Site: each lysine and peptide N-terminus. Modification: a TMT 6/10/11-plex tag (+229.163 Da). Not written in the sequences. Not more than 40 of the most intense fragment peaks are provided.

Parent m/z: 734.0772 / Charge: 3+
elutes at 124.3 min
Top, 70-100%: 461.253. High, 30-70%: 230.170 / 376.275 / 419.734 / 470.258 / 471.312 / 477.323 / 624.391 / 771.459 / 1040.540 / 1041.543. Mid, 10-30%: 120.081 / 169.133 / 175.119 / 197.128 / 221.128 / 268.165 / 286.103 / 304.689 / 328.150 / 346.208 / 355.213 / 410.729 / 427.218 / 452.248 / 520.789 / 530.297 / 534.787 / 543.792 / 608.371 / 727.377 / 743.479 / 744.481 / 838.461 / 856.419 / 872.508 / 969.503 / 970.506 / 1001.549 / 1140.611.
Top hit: LGAHTETFLETFFTK
Conf.: very likely
Competing matches: none close
Formula: C98[13C]8H160N20[15N]2O28 | Precursor mass error: +5.3 ppm | Intensity explained: 64% | Cleavages seen: 12 of 14 | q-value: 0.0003 | Order taken from the database: L1-A3
Explained peaks: 120.081 imm(F) | 230.170 tag ion | 304.689 b4(2+) | 346.208 b5-H2O(2+) | 355.213 b5(2+) | 376.275 y1 | 410.729 b6-H2O(2+) | 419.734 b6(2+) | 461.253 b7-H2O(2+) | 470.258 b7(2+) | 471.312 b3 | 477.323 y2 | 534.787 b8-H2O(2+) | 543.792 b8(2+) | 608.371 b4 | 624.391 y3 | 771.459 y4 | 838.461 b6 | 872.508 y5 | 1001.549 y6

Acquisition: Sample from Drosophila melanogaster. Experimental condition: run type: fraction series; strain: w1118; material: thorax (skeletal muscle), male; mixed conditions: age 1 week and 8 weeks; fraction: 12. Peptides were generated by digestion with trypsin. Run on Orbitrap Fusion, fragmented with HCD.